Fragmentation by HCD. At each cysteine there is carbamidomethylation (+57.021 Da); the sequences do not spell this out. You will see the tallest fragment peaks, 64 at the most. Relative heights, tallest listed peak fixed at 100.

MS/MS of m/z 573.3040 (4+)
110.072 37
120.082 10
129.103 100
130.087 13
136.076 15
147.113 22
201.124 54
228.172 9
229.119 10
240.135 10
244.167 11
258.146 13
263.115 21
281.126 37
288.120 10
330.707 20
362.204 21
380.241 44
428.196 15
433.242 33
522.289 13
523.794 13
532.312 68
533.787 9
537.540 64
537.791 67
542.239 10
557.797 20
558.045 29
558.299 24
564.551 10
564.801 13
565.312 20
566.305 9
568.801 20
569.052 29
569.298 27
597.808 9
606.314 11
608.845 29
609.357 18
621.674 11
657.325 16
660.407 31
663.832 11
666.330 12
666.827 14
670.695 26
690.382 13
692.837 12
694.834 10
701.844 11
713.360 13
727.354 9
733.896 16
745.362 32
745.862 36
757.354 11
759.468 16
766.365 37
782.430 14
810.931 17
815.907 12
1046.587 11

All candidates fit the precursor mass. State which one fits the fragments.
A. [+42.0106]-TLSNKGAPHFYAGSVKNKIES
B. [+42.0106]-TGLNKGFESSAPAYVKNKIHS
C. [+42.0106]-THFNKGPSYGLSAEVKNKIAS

[+42.0106]-THFNKGPSYGLSAEVKNKIAS, option C. Matched b and y ions per candidate: 0 for A, 1 for B and 22 for C.

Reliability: high
Ion assignments:
110.072,imm(H)
120.082,imm(F)
136.076,imm(Y)
201.124,y4-NH3++
228.172,int(VK)
229.119,int(EV)
258.146,y5-NH3++
263.115,b2-H2O+
281.126,b2+
288.120,int(SAE)
330.707,y6++
380.241,y7++
428.196,b3+
523.794,y10++
532.312,y5+
537.540,y20++++
537.791,y20++++ isotope
542.239,b4+
568.801,prec-H2O++++
569.052,prec-NH3++++
569.298,prec-NH3++++ isotope
608.845,y12++
621.674,y18+++
657.325,b12-H2O++
660.407,y6+
666.330,b12++
666.827,b12++ isotope
670.695,y19+++
690.382,y13++
692.837,b13-H2O++
701.844,b13++
727.354,b6+
733.896,y14++
757.354,b14-H2O++
759.468,y7+
766.365,b14++
782.430,y15++
810.931,y16++
815.907,b15++
1046.587,y10+